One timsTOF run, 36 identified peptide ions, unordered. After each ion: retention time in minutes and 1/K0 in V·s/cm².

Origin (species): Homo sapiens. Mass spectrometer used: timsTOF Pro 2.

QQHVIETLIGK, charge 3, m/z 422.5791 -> 1/K0 0.798, RT 25.1 min
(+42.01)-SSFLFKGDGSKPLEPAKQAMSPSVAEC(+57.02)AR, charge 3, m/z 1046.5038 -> 1/K0 1.245, RT 33.7 min
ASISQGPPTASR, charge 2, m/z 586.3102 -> 1/K0 0.892, RT 10.2 min
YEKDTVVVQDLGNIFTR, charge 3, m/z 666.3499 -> 1/K0 0.907, RT 50.4 min
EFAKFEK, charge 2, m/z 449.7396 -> 1/K0 0.837, RT 12.0 min
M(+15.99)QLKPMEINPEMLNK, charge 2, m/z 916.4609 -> 1/K0 1.125, RT 35.1 min
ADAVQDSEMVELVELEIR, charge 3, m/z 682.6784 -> 1/K0 0.922, RT 58.9 min
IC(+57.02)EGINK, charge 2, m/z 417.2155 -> 1/K0 0.773, RT 8.5 min
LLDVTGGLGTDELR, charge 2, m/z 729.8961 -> 1/K0 1.005, RT 42.2 min
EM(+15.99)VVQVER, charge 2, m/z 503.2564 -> 1/K0 0.859, RT 11.8 min
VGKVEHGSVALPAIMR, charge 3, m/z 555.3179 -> 1/K0 0.879, RT 28.6 min
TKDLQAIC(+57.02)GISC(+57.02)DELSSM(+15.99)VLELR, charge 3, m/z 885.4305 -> 1/K0 0.986, RT 50.9 min
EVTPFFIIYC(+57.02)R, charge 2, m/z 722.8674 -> 1/K0 0.994, RT 57.4 min
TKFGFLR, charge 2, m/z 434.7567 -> 1/K0 0.812, RT 24.2 min
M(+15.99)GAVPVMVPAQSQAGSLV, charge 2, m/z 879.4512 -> 1/K0 1.098, RT 48.7 min
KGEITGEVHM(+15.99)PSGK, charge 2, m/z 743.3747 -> 1/K0 0.979, RT 8.2 min
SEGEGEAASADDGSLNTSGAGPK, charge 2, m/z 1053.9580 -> 1/K0 1.145, RT 12.4 min
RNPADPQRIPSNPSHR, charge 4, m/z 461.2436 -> 1/K0 0.743, RT 8.0 min
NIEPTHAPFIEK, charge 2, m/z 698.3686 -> 1/K0 0.979, RT 23.9 min
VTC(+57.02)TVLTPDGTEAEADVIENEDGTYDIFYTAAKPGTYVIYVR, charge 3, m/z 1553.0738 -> 1/K0 1.293, RT 59.2 min
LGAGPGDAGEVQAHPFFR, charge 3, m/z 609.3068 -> 1/K0 0.884, RT 30.9 min
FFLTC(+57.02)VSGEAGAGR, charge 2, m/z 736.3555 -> 1/K0 0.987, RT 37.0 min
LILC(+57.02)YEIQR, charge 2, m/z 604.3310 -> 1/K0 0.929, RT 35.6 min
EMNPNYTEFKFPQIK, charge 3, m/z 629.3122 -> 1/K0 0.903, RT 43.3 min
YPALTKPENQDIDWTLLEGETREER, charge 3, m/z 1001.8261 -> 1/K0 1.181, RT 44.5 min
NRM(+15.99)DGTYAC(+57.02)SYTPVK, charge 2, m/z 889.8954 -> 1/K0 1.076, RT 13.8 min
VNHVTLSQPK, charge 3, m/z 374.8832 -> 1/K0 0.733, RT 10.1 min
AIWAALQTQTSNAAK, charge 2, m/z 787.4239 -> 1/K0 1.077, RT 35.1 min
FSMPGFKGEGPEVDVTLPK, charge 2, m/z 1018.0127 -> 1/K0 1.170, RT 48.6 min
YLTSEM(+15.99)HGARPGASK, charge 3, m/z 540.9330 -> 1/K0 0.835, RT 7.1 min
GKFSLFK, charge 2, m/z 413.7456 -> 1/K0 0.760, RT 23.7 min
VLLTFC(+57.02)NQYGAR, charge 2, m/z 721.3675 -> 1/K0 0.990, RT 35.6 min
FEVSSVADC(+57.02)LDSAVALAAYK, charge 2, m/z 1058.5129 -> 1/K0 1.209, RT 58.5 min
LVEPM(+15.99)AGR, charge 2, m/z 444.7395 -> 1/K0 0.790, RT 13.4 min
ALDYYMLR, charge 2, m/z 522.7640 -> 1/K0 0.883, RT 34.7 min
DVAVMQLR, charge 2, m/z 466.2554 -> 1/K0 0.815, RT 26.6 min